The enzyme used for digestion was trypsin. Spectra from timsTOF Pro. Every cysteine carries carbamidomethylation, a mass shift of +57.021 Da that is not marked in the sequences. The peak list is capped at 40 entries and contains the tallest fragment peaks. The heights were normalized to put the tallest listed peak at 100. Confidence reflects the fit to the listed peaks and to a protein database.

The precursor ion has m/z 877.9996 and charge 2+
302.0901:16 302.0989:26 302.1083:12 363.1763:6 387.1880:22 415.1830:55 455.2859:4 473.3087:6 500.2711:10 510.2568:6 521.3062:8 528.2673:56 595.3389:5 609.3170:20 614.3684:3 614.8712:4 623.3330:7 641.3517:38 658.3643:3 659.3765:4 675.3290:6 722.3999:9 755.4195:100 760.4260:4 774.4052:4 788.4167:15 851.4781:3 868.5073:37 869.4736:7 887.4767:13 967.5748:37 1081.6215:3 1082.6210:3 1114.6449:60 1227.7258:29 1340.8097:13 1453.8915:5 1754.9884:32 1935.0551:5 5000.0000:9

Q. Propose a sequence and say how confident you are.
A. DADILIFVIPHQFVK (99%)

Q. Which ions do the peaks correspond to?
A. b_3 = 302.0989, int(PHQ) = 363.1763, a_4 = 387.1880, b_4 = 415.1830, int(DILI) = 455.2859, a_5 = 500.2711, b_5-H2O = 510.2568, y_4 = 521.3062, b_5 = 528.2673, int(PHQFV) = 609.3170, y_10^2 = 614.3684, y_10^2 isotope = 614.8712, b_6-H2O = 623.3330, b_6 = 641.3517, y_5 = 658.3643, y_6 = 755.4195, a_7 = 760.4260, b_7 = 788.4167, y_7-NH3 = 851.4781, y_7 = 868.5073, prec-NH3^2 = 869.4736, b_8 = 887.4767, y_8 = 967.5748, y_9 = 1114.6449, y_10 = 1227.7258, y_11 = 1340.8097, y_12 = 1453.8915, prec = 1754.9884

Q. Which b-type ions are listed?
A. b3, b4, b5, b6, b7 and b8.